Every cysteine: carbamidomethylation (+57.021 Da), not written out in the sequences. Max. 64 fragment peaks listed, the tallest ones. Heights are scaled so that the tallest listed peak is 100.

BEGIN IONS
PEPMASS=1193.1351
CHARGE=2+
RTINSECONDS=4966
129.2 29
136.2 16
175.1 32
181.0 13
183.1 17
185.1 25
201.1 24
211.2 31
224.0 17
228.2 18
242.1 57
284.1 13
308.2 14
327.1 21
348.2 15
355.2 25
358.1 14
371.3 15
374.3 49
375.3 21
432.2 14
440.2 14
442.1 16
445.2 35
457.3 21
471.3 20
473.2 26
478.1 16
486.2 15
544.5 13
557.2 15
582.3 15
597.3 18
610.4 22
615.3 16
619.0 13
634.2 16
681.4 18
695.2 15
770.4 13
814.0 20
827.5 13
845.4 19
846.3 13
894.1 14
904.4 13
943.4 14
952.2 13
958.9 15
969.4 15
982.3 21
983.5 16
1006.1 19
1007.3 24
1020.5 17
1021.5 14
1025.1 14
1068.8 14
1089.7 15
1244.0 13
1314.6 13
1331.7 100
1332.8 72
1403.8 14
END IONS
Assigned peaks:
mz,ion
175.1,y1
471.3,y4
615.3,y6
185.1,b2
327.1,b4
610.4,b7
597.3,y6-H2O
228.2,a3
582.3,a7
681.4,a8
Candidate: SPAAALVVLTM(+15.99)LLVSGCAGSAPQR
Match probability: 60%
Close rivals: n/a
Measured neutral mass: 2384.256 Da

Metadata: Sample from Mycolicibacterium smegmatis. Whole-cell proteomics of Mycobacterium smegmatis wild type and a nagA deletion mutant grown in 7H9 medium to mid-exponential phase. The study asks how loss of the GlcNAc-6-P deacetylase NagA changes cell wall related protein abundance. Sample conditions: material: whole cells; medium: Middlebrook 7H9; time: mid-exponential phase (OD600 0.8); genotype: nagA deletion mutant. enzyme=trypsin. Instrument used: Orbitrap Fusion. Expect fragment mass errors of up to 0.5 m/z.